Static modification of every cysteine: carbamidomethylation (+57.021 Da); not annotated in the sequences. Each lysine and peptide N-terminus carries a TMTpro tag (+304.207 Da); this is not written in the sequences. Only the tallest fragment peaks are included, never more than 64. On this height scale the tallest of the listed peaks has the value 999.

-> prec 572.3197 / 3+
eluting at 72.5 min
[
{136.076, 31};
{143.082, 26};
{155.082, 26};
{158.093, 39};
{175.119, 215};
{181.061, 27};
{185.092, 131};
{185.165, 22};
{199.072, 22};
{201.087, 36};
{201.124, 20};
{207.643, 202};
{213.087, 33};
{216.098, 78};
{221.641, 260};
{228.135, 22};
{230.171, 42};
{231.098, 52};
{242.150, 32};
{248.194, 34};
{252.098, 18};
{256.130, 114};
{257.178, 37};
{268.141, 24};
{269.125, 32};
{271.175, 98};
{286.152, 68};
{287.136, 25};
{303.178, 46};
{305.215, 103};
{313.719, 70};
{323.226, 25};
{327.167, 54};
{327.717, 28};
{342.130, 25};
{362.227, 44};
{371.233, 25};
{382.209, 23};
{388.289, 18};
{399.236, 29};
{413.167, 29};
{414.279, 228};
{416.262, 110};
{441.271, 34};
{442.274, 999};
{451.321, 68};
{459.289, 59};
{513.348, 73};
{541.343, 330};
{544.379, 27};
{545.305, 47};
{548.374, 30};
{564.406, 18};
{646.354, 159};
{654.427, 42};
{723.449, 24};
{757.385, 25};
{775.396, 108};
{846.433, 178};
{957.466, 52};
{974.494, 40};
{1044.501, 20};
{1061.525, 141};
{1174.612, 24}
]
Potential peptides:
  HVISQAETELQR [firm, 99%]
PTMs: only the fixed ones | Calculated mass: 1713.9334 Da | Share of listed intensity explained: 75% | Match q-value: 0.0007 | Order not fixed by the main ion series: none
Peak assignments:
158.09,y1-NH3
175.12,y1
201.09,internal-AE
201.12,internal-IS
213.09,internal-ET-H2O
216.10,internal-SQ
221.64,b1++
231.10,internal-ET
242.15,internal-LQ
269.13,internal-SQA-H2O
271.18,b2++
286.15,y2-NH3
287.14,internal-SQA
303.18,y2
305.22,intact tag
327.72,b3++
362.23,b4-H2O++
371.23,b4++
399.24,y3-NH3
414.28,a1
416.26,y3
442.27,b1
513.35,a2
541.34,b2
545.31,y4
646.35,y5
654.43,b3
723.45,b4-H2O
757.39,y6-H2O
775.40,y6
846.43,y7
957.47,y8-NH3
974.49,y8
1044.50,y9-NH3
1061.53,y9
1174.61,y10

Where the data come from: Species sampled: Rattus norvegicus. Proteins were subjected to digestion with trypsin. The mass spectrometer used was Orbitrap Fusion, with HCD as the fragmentation method.